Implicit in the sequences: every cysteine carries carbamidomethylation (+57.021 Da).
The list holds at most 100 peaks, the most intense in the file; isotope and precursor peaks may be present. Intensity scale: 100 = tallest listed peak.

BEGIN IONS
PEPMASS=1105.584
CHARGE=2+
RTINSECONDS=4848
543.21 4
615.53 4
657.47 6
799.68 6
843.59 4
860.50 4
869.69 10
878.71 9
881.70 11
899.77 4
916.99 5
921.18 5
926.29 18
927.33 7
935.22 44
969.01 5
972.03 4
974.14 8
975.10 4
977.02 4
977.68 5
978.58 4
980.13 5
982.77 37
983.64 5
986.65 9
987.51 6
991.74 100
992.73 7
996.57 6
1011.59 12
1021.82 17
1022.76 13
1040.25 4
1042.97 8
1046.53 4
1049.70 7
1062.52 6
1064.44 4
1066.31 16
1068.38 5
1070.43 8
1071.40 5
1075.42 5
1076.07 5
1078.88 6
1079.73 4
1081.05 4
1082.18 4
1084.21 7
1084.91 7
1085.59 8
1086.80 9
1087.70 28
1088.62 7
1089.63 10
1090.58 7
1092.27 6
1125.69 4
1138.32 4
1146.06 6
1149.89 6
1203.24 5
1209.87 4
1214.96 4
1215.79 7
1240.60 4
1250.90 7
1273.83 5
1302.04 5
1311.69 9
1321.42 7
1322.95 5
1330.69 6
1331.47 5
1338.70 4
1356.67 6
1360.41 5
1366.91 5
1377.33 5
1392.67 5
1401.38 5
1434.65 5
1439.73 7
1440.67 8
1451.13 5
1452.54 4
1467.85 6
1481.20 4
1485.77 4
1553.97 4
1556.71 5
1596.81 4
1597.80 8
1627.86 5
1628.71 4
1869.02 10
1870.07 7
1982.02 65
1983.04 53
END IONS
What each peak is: no assignments
Peptide: not identified

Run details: The sample was taken from Mus musculus. Sample details: run type: fraction series; material: brain; extract: whole proteome, in-gel tryptic digest; fraction: 11. Peptides were produced with trypsin as the protease. Note that the data were acquired on LTQ Orbitrap with CID fragmentation. Fragments were measured at unit resolution, so match them within 0.5 m/z.